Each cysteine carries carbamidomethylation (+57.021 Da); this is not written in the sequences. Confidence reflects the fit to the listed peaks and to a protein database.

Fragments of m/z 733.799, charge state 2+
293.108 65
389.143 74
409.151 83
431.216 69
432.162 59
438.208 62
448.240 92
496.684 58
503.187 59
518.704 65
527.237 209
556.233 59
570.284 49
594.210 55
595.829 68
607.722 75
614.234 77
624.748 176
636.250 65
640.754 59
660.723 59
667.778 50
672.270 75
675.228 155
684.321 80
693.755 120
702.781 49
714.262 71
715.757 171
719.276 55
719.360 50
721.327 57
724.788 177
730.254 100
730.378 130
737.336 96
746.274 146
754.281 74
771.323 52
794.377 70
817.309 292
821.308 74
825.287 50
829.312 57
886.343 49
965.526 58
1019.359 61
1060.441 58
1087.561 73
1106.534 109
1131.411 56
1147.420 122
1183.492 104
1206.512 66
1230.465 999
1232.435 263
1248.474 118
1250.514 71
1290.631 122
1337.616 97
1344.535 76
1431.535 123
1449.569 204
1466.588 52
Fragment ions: 448.240 y4 | 721.327 y7 | 1206.512 y12 | 389.143 b3 | 503.187 b4 | 675.228 b6 | 746.274 b7 | 817.309 b8 | 1019.359 b10 | 1147.420 b11 | 1248.474 b12 | 431.216 y4-NH3 | 1060.441 y11-H2O | 886.343 b9-H2O | 1230.465 b12-H2O | 1344.535 b13-NH3 | 724.788 precursor-H2O++ | 1466.588 precursor
Best candidate: MEQNGDAASDQTLS
Probability: 99%
Intensity explained: 40% | Backbone bonds with an ion: 9 of 13 | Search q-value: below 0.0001 | Protein match: Cleavage and polyadenylation specificity factor subunit 5 (PDIGIT_LOCUS2685, A0A9W4XF71) | Position in protein: 258-271 | Organism: Periconia digitata | Measured neutral mass: 1465.583 Da | Order not fixed by the main ion series: M1-E2, G5-D6, S9-D10, L13-S14

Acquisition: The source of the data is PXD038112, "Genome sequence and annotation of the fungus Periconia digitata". Sample origin: Periconia digitata. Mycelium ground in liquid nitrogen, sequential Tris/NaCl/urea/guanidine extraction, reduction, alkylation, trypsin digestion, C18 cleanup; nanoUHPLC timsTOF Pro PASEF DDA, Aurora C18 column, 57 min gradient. Sample conditions: strain: Y3 (CNCM I-4278); material: mycelium. Cleaved with trypsin. Instrument | timsTOF Pro.